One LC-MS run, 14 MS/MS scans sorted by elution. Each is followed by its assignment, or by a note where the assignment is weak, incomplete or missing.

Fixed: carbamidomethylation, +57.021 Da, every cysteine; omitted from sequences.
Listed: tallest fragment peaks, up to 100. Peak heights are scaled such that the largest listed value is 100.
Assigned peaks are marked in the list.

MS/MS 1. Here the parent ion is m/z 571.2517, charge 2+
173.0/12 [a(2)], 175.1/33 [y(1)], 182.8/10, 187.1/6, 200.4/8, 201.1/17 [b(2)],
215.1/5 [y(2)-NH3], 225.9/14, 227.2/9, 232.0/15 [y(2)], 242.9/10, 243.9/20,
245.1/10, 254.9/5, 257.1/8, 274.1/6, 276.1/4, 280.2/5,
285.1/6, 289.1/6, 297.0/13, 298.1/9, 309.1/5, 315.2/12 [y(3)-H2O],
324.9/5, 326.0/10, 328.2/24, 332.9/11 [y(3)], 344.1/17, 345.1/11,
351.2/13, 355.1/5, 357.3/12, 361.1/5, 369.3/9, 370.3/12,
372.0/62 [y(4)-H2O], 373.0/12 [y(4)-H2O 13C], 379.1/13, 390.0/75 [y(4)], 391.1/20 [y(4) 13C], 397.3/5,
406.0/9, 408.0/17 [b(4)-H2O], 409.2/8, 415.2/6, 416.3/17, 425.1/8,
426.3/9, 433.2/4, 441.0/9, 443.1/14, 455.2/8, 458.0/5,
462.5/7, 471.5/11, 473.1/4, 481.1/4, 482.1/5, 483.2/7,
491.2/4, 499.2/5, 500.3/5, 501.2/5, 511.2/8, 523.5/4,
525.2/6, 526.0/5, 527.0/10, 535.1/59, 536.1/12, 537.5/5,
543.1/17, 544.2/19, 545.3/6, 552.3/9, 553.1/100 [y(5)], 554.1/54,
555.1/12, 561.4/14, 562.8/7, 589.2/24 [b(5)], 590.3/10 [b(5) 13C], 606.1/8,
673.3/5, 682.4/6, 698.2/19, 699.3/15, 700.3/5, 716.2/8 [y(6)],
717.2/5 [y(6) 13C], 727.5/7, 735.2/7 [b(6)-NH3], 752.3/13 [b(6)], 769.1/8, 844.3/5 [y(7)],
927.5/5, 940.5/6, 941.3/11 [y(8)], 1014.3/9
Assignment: AEN(-nh3)QYYGTGR - 0.65; else AENQ(-nh3)YYGTGR - 0.05

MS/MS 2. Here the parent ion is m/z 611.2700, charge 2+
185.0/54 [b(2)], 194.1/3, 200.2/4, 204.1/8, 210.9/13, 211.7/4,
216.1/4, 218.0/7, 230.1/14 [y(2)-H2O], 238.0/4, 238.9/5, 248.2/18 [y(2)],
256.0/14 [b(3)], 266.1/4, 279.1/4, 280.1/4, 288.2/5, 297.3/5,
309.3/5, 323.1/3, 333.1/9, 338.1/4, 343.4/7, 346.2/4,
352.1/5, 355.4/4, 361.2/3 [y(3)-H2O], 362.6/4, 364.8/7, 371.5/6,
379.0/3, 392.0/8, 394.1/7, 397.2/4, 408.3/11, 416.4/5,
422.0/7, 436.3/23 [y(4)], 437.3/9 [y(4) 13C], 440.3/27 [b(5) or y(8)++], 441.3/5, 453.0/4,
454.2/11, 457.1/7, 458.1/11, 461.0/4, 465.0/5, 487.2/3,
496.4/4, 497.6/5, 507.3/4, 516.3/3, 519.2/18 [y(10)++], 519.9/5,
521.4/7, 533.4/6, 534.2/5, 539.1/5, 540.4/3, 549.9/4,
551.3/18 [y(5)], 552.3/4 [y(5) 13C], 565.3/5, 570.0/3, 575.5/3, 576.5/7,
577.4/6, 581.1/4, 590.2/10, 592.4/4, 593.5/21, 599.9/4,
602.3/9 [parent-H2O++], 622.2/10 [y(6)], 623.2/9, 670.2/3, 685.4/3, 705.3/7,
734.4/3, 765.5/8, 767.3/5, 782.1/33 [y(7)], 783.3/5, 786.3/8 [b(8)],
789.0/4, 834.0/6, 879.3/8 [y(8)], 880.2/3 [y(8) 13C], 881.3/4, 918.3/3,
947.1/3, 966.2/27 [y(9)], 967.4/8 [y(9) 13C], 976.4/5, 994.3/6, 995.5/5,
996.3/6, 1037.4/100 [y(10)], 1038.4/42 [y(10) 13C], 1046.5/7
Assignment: AIASD(-h2o)CADGMTK - 0.85; else AIAS(-h2o)DCADGMTK - 0.05
Elemental formula: C48H80N14O19S2; Error: +7.3 ppm; Intensity explained: 51%; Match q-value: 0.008; Protein match: Dihydrolipoyl dehydrogenase (lpdA, P0A9P2); Location: 387-398

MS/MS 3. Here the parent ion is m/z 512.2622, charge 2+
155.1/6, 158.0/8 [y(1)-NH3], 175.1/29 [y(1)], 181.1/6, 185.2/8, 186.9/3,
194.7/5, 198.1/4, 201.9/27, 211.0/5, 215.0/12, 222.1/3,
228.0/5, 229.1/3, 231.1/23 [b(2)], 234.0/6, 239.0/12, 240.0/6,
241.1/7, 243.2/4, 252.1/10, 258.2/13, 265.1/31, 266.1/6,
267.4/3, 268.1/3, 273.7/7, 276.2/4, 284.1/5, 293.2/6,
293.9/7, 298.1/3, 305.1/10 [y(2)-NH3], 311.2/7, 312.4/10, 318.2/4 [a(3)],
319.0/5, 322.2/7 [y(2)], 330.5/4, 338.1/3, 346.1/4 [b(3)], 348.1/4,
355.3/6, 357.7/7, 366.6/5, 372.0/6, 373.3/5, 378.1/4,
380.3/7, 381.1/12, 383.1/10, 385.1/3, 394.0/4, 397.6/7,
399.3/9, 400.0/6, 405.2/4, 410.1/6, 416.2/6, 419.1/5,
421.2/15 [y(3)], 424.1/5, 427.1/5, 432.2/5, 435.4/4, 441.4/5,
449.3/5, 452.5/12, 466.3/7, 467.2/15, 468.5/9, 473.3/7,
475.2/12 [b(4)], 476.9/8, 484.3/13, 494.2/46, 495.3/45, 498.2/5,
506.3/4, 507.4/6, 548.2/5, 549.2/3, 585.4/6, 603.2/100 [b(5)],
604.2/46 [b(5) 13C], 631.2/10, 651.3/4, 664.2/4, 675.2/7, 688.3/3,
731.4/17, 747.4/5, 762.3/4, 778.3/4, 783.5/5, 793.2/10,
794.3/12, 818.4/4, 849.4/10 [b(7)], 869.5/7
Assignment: ETDEKVFR - 0.95
Elemental formula: C44H70N12O16; Error: +6.4 ppm; Intensity explained: 28%; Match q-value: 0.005; Protein match: Aerobic respiration control sensor protein ArcB (arcB, P58363); Location: 214-221

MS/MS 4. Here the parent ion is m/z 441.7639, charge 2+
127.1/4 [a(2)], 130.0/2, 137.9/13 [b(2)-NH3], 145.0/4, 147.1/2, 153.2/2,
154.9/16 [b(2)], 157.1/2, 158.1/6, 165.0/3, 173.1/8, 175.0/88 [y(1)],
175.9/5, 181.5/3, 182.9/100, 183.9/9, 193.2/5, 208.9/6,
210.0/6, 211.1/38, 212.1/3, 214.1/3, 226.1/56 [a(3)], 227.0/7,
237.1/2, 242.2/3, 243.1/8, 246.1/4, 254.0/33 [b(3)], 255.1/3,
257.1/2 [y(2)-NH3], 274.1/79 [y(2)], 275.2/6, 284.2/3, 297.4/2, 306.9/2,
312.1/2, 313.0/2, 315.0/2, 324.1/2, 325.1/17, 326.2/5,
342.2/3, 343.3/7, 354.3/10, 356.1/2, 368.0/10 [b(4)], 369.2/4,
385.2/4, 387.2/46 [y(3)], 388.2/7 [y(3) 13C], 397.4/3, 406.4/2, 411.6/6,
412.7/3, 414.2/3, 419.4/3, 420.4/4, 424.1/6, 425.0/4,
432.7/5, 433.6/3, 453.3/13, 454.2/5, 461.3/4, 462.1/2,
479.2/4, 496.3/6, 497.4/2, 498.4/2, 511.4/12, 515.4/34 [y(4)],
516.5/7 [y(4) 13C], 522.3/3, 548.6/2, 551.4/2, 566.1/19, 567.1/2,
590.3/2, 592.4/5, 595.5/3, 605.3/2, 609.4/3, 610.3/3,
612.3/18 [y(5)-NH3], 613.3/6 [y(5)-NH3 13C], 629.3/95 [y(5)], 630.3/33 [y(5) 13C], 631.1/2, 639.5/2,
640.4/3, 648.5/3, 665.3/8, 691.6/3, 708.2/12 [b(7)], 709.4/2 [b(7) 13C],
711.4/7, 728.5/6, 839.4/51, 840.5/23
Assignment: AT(-h2o)VNQLVR - 0.90
Elemental formula: C38H67N13O11; Error: +5.6 ppm; Intensity explained: 50%; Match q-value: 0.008; Protein match: Small ribosomal subunit protein uS12 (rpsL, P0A7S5); Location: 2-9

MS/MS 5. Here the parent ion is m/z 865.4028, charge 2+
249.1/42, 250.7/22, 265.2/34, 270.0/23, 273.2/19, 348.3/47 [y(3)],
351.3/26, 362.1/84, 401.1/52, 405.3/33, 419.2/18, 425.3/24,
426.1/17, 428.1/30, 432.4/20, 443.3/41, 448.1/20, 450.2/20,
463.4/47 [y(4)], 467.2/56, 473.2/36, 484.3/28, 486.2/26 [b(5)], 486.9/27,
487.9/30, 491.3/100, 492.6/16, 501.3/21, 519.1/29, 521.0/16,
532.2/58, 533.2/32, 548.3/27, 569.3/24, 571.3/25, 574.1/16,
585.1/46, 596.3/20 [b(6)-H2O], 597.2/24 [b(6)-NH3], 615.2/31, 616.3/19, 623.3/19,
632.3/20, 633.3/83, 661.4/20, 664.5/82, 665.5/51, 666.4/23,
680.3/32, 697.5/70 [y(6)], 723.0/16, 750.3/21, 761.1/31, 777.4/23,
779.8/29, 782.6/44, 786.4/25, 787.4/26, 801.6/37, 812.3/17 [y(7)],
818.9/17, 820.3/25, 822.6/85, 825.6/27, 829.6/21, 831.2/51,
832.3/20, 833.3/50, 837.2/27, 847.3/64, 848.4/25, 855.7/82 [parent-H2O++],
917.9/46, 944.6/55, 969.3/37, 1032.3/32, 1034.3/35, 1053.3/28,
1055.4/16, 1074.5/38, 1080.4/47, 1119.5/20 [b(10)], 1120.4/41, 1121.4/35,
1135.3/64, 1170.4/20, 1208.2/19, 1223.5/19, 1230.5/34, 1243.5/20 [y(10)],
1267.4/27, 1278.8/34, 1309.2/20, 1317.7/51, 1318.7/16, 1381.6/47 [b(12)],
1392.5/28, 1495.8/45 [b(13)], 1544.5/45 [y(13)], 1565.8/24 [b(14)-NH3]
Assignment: LASVDQFRDSM(ox)DNSK as its M+1 isotope - 0.99
Elemental formula: C70H113N21O28S; Intensity explained: 16%; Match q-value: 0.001; Protein match: Energy-dependent translational throttle protein EttA (ettA, P0A9W4); Location: 388-402

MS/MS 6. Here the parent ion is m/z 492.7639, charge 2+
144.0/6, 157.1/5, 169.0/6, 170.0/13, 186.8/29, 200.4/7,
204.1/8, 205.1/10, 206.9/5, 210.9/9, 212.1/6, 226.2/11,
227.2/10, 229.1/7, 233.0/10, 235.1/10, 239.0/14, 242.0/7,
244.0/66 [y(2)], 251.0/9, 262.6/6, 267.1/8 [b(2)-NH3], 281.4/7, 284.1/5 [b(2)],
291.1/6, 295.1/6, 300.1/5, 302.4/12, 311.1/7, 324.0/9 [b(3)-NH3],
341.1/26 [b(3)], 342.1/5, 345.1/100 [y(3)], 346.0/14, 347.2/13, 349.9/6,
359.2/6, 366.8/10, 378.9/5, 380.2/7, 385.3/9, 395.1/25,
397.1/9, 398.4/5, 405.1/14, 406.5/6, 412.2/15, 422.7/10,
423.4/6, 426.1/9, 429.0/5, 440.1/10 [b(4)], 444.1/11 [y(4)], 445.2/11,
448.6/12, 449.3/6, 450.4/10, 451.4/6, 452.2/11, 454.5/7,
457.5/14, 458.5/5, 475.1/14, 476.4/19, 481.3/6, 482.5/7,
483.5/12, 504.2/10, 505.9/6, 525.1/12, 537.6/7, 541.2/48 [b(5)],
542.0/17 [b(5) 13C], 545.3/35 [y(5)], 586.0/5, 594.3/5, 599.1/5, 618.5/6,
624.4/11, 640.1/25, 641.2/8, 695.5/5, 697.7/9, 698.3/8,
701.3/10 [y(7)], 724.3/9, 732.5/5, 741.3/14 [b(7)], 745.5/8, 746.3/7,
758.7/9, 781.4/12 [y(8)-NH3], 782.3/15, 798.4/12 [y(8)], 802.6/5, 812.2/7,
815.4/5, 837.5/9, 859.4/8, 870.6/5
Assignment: WN(-nh3)GVTVTPK - 0.75

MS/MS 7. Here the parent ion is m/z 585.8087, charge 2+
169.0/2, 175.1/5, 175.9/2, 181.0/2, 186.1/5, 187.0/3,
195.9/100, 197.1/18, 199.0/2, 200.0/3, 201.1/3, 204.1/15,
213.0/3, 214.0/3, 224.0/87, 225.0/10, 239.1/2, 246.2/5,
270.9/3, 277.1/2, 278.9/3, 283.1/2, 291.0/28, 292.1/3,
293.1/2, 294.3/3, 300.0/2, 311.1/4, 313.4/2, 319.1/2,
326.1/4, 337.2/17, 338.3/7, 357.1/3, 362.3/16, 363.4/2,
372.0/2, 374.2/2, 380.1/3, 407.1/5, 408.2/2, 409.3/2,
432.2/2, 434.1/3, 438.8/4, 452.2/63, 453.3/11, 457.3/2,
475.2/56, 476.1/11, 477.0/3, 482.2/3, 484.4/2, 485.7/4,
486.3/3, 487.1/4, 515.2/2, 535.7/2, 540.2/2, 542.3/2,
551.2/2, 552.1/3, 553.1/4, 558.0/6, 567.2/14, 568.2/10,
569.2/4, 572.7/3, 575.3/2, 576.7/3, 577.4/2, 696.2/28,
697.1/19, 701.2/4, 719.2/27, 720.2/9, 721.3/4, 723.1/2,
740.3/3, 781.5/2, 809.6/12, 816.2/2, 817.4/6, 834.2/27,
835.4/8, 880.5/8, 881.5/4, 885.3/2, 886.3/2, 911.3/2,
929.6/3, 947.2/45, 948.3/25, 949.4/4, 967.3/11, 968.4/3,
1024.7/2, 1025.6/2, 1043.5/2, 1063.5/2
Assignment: unidentified

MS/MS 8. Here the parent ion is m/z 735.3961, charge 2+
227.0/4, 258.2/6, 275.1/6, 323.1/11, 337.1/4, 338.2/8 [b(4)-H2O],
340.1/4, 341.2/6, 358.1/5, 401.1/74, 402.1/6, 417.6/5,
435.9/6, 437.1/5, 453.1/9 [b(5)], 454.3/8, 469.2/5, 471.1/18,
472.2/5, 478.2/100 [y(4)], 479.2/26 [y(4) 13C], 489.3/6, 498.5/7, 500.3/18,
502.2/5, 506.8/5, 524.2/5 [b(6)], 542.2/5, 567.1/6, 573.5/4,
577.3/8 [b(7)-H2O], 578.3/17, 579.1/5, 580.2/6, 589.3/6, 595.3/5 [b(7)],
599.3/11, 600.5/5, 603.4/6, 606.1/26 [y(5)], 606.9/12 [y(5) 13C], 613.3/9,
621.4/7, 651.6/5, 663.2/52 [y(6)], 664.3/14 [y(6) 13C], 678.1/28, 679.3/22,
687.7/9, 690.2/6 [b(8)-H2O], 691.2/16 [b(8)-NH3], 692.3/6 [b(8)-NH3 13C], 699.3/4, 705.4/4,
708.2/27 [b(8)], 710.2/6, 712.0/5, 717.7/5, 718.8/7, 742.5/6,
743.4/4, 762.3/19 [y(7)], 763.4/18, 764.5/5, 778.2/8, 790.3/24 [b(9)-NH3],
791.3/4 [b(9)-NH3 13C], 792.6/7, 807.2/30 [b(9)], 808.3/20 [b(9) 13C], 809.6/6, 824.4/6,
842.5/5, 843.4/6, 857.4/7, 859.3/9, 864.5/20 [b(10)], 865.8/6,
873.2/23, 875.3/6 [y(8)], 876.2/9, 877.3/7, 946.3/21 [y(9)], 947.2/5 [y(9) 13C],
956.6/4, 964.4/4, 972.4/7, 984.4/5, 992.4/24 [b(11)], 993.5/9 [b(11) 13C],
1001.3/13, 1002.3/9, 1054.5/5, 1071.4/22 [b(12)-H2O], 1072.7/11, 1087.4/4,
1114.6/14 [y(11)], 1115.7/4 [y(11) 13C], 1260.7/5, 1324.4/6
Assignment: NGALN(-nh3)AAIVGQPAYK - 0.70

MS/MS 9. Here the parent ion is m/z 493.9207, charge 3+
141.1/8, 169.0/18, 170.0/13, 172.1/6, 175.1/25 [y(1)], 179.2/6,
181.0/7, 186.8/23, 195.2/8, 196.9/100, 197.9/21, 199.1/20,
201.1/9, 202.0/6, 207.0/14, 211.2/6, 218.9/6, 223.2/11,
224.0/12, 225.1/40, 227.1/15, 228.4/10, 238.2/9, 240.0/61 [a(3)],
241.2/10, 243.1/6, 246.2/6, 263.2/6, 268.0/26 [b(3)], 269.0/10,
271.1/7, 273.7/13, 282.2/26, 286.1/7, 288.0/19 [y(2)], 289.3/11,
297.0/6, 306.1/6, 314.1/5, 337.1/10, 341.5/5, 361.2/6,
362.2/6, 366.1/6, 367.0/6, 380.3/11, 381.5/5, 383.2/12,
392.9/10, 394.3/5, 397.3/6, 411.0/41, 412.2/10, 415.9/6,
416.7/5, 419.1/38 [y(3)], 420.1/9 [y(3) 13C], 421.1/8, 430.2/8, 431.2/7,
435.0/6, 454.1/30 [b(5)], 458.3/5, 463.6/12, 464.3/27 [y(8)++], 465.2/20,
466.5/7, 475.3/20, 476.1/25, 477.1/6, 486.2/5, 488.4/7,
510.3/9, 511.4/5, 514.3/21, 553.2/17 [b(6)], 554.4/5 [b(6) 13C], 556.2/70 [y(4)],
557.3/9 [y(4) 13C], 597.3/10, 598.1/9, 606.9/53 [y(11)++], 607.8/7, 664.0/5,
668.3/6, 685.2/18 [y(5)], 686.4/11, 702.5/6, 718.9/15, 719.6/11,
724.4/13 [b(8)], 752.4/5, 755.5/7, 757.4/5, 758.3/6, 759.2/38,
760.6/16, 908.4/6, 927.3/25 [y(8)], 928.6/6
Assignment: AT(-h2o)LGEVGNAEHMLR - 0.70; else ATLGE(-h2o)VGNAEHMLR - 0.15
Protein match: Large ribosomal subunit protein uL2 (rplB, P60424); Location: 190-203

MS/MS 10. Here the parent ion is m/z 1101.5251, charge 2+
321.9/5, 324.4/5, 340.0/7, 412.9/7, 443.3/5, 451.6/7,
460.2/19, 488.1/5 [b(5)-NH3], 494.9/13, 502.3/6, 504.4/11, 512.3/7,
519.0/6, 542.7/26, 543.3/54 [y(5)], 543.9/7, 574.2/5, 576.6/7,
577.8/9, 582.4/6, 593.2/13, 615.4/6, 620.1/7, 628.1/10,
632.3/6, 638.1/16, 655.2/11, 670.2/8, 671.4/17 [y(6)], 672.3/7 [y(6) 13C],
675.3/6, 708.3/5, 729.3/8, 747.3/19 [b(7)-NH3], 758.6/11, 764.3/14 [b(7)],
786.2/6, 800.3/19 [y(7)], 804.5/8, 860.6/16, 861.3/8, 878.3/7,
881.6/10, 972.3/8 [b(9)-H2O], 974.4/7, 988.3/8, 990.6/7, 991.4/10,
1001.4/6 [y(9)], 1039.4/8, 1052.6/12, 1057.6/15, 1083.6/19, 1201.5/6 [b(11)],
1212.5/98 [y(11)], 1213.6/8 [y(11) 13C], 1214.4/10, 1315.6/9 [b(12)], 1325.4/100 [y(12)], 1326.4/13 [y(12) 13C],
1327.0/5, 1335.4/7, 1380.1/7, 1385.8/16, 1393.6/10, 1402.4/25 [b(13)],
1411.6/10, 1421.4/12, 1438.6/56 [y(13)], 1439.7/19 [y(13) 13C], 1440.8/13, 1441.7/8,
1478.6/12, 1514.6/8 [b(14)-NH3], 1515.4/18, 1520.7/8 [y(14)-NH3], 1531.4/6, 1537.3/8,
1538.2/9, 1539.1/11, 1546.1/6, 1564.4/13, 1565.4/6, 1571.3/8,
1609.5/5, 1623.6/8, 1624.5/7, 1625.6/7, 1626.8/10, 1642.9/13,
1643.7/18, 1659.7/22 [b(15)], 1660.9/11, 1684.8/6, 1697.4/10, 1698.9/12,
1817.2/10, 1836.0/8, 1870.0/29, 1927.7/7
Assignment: FDGNACVLLN(-nh3)NNSEQPIGTR - 0.35; else FDGNACVLLNN(-nh3)NSEQPIGTR - 0.35

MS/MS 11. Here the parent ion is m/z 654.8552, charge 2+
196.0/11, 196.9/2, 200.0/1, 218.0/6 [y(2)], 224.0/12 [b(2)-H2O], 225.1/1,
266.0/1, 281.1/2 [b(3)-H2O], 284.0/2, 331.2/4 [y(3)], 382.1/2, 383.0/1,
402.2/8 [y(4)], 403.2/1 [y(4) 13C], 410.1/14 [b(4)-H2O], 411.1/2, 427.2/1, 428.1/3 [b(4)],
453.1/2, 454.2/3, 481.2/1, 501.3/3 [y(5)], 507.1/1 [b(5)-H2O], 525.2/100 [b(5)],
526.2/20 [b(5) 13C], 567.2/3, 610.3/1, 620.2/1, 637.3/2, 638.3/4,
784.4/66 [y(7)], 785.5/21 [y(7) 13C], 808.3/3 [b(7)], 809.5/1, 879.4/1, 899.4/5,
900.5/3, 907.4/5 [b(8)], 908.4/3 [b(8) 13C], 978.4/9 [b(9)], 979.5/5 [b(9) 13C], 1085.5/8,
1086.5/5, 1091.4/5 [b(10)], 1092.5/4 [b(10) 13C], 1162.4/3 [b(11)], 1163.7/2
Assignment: QLGED(-h2o)PWVAIAK - 0.65; else QLGE(-h2o)DPWVAIAK - 0.20
Protein match: Small ribosomal subunit protein bS1 (rpsA, P0AG69); Location: 261-272

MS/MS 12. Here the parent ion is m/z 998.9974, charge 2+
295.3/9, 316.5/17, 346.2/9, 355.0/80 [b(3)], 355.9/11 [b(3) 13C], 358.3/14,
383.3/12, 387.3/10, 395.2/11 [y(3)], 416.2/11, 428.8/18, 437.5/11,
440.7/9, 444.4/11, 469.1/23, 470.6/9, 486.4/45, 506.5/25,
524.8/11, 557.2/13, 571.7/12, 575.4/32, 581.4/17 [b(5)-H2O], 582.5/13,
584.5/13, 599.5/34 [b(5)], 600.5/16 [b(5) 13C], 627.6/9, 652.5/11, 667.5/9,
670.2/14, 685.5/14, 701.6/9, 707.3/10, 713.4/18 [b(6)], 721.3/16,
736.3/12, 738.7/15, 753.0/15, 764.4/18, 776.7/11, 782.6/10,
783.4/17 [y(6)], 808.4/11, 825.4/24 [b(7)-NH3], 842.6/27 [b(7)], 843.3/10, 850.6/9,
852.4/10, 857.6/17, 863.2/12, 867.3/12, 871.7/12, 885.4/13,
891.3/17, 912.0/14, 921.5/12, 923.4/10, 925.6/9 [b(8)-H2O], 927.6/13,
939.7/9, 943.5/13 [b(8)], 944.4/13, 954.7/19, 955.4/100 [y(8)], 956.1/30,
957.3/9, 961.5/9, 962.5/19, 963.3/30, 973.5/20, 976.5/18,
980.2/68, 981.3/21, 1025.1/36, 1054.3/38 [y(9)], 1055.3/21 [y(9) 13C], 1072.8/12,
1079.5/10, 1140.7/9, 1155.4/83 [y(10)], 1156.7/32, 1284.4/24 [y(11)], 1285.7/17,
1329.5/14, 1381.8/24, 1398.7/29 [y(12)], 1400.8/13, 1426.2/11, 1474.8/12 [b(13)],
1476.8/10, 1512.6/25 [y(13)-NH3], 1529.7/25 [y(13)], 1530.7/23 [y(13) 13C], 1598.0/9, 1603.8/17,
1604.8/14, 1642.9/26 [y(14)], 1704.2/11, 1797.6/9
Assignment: LIQLMNETVDGD(-h2o)YQTFK - 0.45; else LIQLMNETVDGDYQT(-h2o)FK - 0.35

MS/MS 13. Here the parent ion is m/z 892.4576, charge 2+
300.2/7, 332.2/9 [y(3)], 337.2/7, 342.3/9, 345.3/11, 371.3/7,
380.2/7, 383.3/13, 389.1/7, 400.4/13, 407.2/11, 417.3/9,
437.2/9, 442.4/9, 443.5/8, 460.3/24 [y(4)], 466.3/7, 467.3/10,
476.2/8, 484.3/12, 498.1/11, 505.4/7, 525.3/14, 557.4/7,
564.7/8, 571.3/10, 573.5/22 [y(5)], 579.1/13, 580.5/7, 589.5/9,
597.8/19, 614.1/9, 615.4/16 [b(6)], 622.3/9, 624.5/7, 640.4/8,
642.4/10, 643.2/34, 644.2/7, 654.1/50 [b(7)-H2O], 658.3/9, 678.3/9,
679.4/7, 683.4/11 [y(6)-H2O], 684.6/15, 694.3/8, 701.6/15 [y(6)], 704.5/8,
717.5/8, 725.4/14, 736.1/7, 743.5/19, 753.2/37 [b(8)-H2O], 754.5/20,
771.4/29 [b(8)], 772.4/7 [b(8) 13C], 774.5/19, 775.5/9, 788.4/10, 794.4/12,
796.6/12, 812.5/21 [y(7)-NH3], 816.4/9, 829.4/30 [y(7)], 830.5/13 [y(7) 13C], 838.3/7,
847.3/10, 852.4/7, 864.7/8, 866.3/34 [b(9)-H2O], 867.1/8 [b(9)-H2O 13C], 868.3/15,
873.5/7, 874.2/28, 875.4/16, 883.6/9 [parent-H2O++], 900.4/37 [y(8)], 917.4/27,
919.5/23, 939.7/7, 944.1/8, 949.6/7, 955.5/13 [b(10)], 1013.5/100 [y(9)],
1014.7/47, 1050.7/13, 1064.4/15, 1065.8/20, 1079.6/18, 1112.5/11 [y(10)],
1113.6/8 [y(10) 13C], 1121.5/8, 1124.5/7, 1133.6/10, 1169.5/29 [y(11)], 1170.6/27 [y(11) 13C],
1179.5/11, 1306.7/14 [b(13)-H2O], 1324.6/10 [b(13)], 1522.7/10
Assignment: EMN(-nh3)GSLGVLAQQLQNAK - 0.70

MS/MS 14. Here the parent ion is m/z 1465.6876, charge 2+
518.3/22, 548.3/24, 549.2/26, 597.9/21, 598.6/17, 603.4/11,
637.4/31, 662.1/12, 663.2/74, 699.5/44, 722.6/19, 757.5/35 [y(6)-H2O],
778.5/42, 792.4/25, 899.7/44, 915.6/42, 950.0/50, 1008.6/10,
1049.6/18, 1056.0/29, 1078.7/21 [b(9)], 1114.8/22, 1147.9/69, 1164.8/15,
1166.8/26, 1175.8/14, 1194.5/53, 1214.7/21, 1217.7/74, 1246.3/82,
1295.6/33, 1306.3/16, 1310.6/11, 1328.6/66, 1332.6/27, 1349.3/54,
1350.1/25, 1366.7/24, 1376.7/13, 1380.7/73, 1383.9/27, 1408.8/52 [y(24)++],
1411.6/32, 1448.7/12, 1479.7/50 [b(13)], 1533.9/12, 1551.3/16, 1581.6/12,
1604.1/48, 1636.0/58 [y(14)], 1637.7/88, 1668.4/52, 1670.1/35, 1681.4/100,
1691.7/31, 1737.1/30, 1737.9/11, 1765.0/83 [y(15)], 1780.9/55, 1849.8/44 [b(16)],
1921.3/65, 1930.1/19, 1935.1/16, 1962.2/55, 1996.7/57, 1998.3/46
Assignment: INEGPYQFESEGKAWLFGTNFNYAF as its M+1 isotope - 0.65; else INEGPYQFESEGKAWLFGTNFN(deam)YAF - 0.05

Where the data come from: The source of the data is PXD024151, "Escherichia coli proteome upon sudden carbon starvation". Sample source (organism): Escherichia coli. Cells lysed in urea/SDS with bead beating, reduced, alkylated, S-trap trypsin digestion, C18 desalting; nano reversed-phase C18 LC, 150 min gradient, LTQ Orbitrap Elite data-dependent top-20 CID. Experimental condition: material: cells. The digest was prepared with trypsin. The fragmentation method was CID, and the measurements were made on LTQ Orbitrap Elite. Low-resolution MS/MS; allow 0.5 m/z on fragment masses.